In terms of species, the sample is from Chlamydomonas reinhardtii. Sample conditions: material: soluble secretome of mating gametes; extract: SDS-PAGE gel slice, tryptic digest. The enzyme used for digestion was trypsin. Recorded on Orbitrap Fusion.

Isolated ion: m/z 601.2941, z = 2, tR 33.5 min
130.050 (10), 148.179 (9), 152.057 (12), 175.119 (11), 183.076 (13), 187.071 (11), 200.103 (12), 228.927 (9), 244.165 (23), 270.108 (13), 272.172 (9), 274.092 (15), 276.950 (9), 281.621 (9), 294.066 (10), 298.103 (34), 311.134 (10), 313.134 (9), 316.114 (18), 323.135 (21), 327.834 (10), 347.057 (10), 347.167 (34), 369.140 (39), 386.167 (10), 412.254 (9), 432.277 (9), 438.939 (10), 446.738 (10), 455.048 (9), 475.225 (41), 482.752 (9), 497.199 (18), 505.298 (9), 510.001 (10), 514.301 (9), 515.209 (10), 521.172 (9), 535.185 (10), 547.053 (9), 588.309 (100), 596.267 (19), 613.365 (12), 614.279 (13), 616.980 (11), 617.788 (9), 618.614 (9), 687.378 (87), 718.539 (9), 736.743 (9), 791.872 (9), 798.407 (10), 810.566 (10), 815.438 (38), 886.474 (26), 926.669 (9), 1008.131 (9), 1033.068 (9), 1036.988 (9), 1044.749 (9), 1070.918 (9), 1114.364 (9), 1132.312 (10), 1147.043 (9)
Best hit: EGEAQVIQGDR
How sure: high, 99%
Mass error: +0.1 ppm | Share of listed intensity explained: 54% | Source protein: cGMP-dependent protein kinase (CHLRE_12g493250v5, A8JDQ7) | Residues: 238-248 | Neutral mass: 1200.574 Da
Marked peaks:
175.12  y1
187.07  b2
200.10  int(AQ)
298.10  b3-H2O
316.11  b3
347.17  y3
369.14  b4-H2O
386.17  int(GEAQ)
412.25  int(AQVI)
475.23  y4
497.20  b5-H2O
515.21  b5
588.31  y5
596.27  b6-H2O
614.28  b6
687.38  y6
798.41  y7-NH3
815.44  y7
886.47  y8